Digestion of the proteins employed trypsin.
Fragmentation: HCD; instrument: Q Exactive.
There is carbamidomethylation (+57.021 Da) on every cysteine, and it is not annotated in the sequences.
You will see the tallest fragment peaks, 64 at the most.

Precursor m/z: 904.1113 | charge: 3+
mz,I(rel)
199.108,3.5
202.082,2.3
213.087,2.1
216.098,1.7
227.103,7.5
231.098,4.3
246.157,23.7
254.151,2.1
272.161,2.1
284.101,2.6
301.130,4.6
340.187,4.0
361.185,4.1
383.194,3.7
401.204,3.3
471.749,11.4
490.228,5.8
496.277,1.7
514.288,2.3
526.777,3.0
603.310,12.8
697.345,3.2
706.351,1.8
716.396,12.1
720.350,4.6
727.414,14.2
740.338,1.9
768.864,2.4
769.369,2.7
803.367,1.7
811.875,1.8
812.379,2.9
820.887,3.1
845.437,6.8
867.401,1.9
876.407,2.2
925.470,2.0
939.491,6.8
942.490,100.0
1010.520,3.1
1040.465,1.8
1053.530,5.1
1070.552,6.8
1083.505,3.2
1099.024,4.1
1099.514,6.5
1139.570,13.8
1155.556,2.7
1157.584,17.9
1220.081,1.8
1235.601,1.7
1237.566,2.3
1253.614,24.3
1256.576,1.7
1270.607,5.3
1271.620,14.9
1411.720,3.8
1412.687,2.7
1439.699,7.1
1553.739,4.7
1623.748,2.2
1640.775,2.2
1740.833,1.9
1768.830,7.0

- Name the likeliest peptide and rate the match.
  AVTELGRPDAENWNSQPEILEDAR (99%)

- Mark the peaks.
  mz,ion
942.490,y8
1253.614,b12
246.157,y2
1157.584,y10
1271.620,y11
727.414,b7
1139.570,b11
603.310,y5
716.396,y6
471.749,y8²⁺
227.103,int PE
1439.699,b13
1768.830,b16
939.491,b9
1070.552,y9
845.437,y7
490.228,y4
1270.607,y22²⁺
1053.530,y9-NH3
1553.739,b14
301.130,int NW
720.350,b13²⁺
231.098,int TE
1099.024,y19²⁺
361.185,y3
340.187,int PEI
383.194,b4-H2O
199.108,int PE-CO
401.204,b4
697.345,int PEILED
1010.520,b10
820.887,b15²⁺
526.777,y9-H2O²⁺
812.379,b15-NH3²⁺
1155.556,y20²⁺
769.369,b14-NH3²⁺ 13C
768.864,b14-NH3²⁺
514.288,b5
202.082,int NS
1640.775,b15
876.407,b16-NH3²⁺
1623.748,b15-NH3
254.151,b3-H2O
213.087,int PD
272.161,b3
925.470,y8-NH3
1740.833,a16
1220.081,y21²⁺
496.277,b5-H2O
216.098,int SQ
1235.601,b12-H2O